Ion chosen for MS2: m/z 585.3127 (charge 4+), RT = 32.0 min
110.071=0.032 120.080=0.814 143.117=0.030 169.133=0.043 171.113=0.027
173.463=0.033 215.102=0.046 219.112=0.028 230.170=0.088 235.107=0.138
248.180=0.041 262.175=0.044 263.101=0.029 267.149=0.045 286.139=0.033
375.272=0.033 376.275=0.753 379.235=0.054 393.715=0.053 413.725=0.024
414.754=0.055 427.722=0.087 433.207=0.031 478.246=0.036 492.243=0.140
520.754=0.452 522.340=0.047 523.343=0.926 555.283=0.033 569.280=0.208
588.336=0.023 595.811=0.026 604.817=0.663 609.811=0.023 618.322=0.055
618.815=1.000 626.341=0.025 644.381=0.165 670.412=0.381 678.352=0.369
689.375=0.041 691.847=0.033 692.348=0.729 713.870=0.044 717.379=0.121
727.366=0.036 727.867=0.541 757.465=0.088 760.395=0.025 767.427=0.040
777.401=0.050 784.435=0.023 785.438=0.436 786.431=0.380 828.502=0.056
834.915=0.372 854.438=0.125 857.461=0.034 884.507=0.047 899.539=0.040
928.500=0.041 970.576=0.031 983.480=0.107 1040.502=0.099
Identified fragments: 110.07 is H immonium | 120.08 is F immonium | 143.12 is internal AV-CO | 171.11 is internal AV | 215.10 is internal VD | 219.11 is internal FA | 230.17 is whole tag | 235.11 is internal DF-CO | 262.18 is y2 2+ | 263.10 is internal DF | 286.14 is internal AVD | 376.28 is y1 | 427.72 is b5 2+ | 433.21 is internal FAVD | 492.24 is b6 2+ | 520.75 is b7 2+ | 523.34 is y2 | 569.28 is b8 2+ | 588.34 is b3 | 609.81 is b9-H2O 2+ | 618.82 is b9 2+ | 670.41 is y3 | 692.35 is b10 2+ | 717.38 is b4 | 727.87 is b11 2+ | 767.43 is y4-H2O | 777.40 is b12 2+ | 785.44 is y4 | 834.92 is b13 2+ | 854.44 is b5 | 884.51 is y5 | 983.48 is b6 | 1040.50 is b7
Rank 1: (tmt)-VQMEHEGPVFAVDFFK(tmt)
Match confidence: high
Modified residues: a TMT 6/10/11-plex tag on the N-terminus and a TMT 6/10/11-plex tag on K16
Precursor mass error: -0.7 ppm
Share of listed intensity explained: 75%
Source protein: mRNA export factor GLE2 (GLE2, G0SEA3)
Precursor neutral mass: 2337.222 Da
Residues whose order the peaks leave open: V1-M3

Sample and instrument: This sample is of Thermochaetoides thermophila origin. Sample details: strain: CGMCC 3.17990; material: mycelium; medium: CCM medium; time: 3 days growth; temperature: 30, 50 and 55 °C mixed in one TMT set; fraction: 5. Digestion: trypsin. The peptide ions were fragmented by HCD; the mass spectrometer was Q Exactive Plus.